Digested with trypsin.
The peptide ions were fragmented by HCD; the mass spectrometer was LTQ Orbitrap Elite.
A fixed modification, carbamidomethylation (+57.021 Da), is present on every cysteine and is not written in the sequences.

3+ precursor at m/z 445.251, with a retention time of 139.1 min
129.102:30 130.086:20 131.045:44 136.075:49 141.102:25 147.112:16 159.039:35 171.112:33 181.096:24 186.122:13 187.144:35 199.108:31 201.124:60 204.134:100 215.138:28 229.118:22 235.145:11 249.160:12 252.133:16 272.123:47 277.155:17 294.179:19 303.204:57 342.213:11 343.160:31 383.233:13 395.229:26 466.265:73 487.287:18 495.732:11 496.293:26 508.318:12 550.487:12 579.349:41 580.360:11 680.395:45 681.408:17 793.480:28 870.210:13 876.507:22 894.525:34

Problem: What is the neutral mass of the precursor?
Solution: With 1.00728 as the proton mass, (m/z − 1.00728) × 3 = 1332.731 Da.

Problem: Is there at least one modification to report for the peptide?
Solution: Yes, the peptide has carbamylation on the N-terminus.

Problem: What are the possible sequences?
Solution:
1. [Carbamyl]-DIAPTLTLYVGK: fairly confident

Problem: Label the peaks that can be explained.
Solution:
- y1-H2O, 129.102
- y1-NH3, 130.086
- a1, 131.045
- Imm-Y, 136.075
- y1, 147.112
- b1, 159.039
- internal PT-CO, 171.112
- internal PT-H2O, 181.096
- y2-H2O, 186.122
- internal TL-CO, 187.144
- internal PT, 199.108
- y2, 204.134
- internal TL, 215.138
- internal LY-CO, 249.160
- b2, 272.123
- internal LY, 277.155
- y3, 303.204
- b3, 343.160
- y4, 466.265
- y9-H2O++, 487.287
- y9++, 496.293
- y5, 579.349
- y6, 680.395
- y7, 793.480
- y8, 894.525